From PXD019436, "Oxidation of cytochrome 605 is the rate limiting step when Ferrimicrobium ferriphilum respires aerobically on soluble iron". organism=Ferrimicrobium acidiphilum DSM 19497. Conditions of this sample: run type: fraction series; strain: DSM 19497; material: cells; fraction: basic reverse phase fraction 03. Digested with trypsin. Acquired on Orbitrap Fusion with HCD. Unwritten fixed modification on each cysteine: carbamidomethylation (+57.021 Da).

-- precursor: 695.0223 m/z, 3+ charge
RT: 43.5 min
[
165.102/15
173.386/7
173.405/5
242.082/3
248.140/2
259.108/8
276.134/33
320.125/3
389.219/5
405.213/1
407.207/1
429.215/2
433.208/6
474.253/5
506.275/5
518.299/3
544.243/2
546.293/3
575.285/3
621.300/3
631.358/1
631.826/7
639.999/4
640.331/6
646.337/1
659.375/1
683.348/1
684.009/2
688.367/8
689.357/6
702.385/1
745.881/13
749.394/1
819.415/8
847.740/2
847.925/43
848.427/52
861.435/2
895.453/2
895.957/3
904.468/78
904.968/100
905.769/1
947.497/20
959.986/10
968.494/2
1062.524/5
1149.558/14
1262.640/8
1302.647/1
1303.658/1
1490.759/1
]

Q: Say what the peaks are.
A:
407.207  y3 +MTR
506.275  y4 +V
621.300  y5 +D
749.394  y6 +K
947.497  y8 +PT
474.253  y8^2
1062.524  y9 +D
1149.558  y10 +S
575.285  y10^2
1262.640  y11 +L
631.826  y11^2
688.367  y12^2 +I
1490.759  y13 +D
745.881  y13^2
819.415  y14^2 +F
847.925  y15^2 +G
968.494  y17^2 +QL
276.134  b2 +FQ
389.219  b3 +L
895.957  y16-NH3^2
959.986  y17-NH3^2
259.108  b2-NH3
429.215  b4-NH3
895.453  b16-H2O^2
248.140  a2
320.125  int(GFD)
433.208  int(LGFD)
848.427  y15^2 M+1

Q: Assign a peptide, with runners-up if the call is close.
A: FQLGFDILSDPTKDVMTR
Chance of being right: 0.99
Lower-ranked matches: none